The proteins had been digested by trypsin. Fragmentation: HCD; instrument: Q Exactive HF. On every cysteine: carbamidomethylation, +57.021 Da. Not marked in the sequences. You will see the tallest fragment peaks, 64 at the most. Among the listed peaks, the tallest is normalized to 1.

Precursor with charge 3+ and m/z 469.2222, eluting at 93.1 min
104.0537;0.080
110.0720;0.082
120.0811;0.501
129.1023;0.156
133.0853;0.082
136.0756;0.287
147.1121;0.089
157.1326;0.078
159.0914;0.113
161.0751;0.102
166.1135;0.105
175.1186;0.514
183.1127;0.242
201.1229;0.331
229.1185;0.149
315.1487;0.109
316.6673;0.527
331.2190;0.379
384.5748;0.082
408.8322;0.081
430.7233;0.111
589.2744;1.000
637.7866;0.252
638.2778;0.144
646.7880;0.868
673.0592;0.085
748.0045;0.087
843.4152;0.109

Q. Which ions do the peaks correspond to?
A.
immonium M: 104.0537
immonium W: 159.0914
y2²⁺: 166.1135
y1: 175.1186
a2: 201.1229
b2: 229.1185
y4²⁺: 316.6673
y2: 331.2190
y6²⁺: 430.7233
y9²⁺: 589.2744
y10-H2O²⁺: 637.7866
y10-NH3²⁺: 638.2778
y10²⁺: 646.7880
y6-NH3: 843.4152

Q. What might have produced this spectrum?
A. LDGMELDWDRR - 99%